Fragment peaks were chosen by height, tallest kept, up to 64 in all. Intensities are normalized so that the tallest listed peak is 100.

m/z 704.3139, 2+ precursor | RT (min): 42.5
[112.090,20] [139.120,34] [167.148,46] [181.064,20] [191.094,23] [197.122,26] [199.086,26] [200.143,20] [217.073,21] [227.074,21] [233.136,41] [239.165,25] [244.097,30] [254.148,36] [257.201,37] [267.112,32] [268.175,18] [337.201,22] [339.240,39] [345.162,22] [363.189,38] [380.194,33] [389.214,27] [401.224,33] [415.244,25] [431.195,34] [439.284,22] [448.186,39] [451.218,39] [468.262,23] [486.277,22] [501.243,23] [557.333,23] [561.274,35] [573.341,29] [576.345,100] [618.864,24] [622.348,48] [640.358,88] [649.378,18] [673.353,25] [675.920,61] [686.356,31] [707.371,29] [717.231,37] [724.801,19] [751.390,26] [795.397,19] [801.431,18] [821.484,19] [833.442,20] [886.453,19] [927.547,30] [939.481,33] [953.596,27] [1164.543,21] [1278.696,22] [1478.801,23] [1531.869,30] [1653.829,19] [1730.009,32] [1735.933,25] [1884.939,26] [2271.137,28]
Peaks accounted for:
m/z 448.186: y_3
m/z 561.274: y_4
m/z 1164.543: y_9
m/z 244.097: b_2
Proposed sequence: NEDYPVEIHEY, 80%

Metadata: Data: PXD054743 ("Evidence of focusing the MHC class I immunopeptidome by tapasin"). The sample derives from Homo sapiens. Conditions of this sample: strain: LCL 721.220; material: B-lymphoblast cell line; genotype: HLA-B*44:02 with tapasin; extract: MHC class I immunoaffinity purified peptides, acid eluted; fraction: 5. The peptides under study were measured in the absence of a protease digestion step. The measurements were made on TripleTOF 5600.